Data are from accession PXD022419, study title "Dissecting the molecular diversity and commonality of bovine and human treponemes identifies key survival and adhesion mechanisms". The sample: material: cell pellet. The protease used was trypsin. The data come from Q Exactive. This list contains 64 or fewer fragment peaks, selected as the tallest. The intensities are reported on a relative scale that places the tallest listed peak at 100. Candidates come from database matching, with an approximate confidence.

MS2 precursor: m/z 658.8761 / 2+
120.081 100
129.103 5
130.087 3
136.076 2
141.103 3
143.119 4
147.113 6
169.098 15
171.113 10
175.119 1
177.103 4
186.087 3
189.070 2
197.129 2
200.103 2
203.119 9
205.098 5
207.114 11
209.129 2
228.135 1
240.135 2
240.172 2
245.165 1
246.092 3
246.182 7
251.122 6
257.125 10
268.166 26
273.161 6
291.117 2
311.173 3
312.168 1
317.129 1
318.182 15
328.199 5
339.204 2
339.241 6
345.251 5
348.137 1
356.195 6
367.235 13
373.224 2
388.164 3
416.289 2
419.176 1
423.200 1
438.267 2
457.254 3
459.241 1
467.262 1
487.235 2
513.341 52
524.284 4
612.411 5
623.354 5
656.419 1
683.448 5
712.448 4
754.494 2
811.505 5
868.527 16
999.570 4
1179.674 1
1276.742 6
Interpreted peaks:
- immonium F, 120.081
- y5, 513.341
- int(AVP), 268.166
- y10, 868.527
- int(PA), 169.098
- b3, 318.182
- int(VPAV), 367.235
- b2, 171.113
- int(GGAA), 257.125
- y2, 246.182
- y1, 147.113
- y1-18, 129.103
- int(GF), 205.098
- y6, 612.411
- y9, 811.505
- y3, 345.251
- y7, 683.448
- a2, 143.119
- y11, 999.570
- int(GF-28), 177.103
- y1-17, 130.087
- int(GGA), 186.087
- int(MGG), 246.092
- int(PA-28), 141.103
- int(GAA), 200.103
- int(AAVP), 339.204
- int(MG), 189.070
- int(VP), 197.129
- y4, 416.289
- int(MGGA), 317.129
Assignment: LGFMGGAAVPAVVK, very high, 99%
PTMs: none
Chemical formula: C61H101N15O15S
Calculated monoisotopic mass: 1315.7322 Da
Precursor error: +4.1 ppm
Explained intensity: 75%
Cleavages seen: 11 of 13
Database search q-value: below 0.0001
Protein: BMP family ABC transporter substrate-binding protein (FUT82_12460, A0AAE6M7N3)
Location: 168-181
Observed mass: 1315.738 Da
Order not fixed by the main ion series: L1-G2, G6-A7